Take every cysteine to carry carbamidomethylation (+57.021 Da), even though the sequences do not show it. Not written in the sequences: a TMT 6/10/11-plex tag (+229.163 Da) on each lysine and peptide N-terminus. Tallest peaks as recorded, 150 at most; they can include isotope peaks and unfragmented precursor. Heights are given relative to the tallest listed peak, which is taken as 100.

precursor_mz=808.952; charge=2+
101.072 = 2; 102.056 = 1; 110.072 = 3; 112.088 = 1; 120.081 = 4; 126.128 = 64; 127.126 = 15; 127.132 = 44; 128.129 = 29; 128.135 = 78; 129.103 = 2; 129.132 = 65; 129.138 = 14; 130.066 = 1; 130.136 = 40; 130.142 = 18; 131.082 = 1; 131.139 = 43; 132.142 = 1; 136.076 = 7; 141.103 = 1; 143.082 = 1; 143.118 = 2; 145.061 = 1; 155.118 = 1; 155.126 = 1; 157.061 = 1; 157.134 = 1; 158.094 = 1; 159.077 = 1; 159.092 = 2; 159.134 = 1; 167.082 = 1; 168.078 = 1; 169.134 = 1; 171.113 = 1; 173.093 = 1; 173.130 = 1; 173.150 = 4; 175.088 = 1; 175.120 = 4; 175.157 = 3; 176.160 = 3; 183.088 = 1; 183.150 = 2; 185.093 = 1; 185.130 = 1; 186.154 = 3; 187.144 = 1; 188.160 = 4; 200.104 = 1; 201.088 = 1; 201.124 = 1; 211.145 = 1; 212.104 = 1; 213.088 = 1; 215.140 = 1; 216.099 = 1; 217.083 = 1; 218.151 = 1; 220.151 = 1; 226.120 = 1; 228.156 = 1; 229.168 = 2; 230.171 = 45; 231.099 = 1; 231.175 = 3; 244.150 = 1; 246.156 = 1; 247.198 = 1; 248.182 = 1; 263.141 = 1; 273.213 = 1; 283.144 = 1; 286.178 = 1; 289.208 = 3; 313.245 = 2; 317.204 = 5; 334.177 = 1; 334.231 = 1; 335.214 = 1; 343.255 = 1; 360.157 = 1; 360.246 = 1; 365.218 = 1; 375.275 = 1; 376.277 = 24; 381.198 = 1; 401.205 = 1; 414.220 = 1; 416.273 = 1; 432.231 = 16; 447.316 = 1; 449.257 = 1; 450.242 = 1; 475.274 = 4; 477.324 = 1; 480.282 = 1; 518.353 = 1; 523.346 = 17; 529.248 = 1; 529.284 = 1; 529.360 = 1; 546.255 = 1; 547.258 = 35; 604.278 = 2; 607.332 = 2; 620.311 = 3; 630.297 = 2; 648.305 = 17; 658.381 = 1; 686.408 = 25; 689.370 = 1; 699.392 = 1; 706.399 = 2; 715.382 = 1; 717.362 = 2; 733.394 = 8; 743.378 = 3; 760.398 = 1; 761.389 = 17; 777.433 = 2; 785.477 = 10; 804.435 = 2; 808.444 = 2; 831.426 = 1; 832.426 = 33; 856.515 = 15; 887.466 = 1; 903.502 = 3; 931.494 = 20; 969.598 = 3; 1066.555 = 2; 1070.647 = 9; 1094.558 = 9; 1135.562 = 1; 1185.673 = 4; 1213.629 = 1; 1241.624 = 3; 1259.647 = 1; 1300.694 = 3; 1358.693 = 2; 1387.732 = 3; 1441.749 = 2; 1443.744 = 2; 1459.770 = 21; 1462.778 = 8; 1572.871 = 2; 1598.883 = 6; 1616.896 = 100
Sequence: SDDTIAVYFK (prob. 99%)
Modified residues: only the fixed ones
Formula: C69[13C]8H119N13[15N]2O22
Backbone bonds with an ion: 9 of 9
Organism: Cupriavidus necator
Residues the ladder does not order: none
What each peak is: 1616.896 [prec] | 128.135 [reporter ion] | 129.132 [reporter ion] | 126.128 [reporter ion] | 230.171 [intact tag] | 127.132 [reporter ion] | 131.139 [reporter ion] | 130.136 [reporter ion] | 547.258 [b3] | 832.426 [b6] | 128.129 [reporter ion] | 686.408 [y3] | 376.277 [y1] | 931.494 [b7] | 130.142 [reporter ion] | 761.389 [b5] | 523.346 [y2] | 648.305 [b4] | 432.231 [b2] | 856.515 [y5] | 127.126 [reporter ion] | 129.138 [reporter ion] | 785.477 [y4] | 1070.647 [y7] | 1094.558 [b8] | 733.394 [a5] | 136.076 [imm Y] | 317.204 [b1] | 1185.673 [y8] | 120.081 [imm F] | 903.502 [a7] | 289.208 [a1] | 969.598 [y6] | 620.311 [a4] | 1241.624 [b9] | 1300.694 [y9] | 231.175 [intact tag M+1] | 743.378 [b5-18] | 804.435 [a6] | 143.118 [internal AV-28] | 630.297 [b4-18] | 215.140 [internal TI] | 171.113 [internal AV] | 263.141 [internal VY] | 132.142 [reporter ion M+1] | 414.220 [b2-18] | 217.083 [internal DT] | 286.178 [internal TIA] | 334.177 [internal AVY] | 187.144 [internal TI-28] | 157.134 [internal IA-28] | 529.248 [b3-18] | 401.205 [internal DTIA] | 185.130 [internal IA] | 1213.629 [a9]

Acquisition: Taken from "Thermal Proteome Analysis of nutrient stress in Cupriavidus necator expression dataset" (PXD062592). Source organism: Cupriavidus necator H16. Experimental condition: strain: H16; material: cells. The proteins had been digested by trypsin. The spectra were recorded on Q Exactive. Charge deconvolution was applied to those fragments whose charge was readable.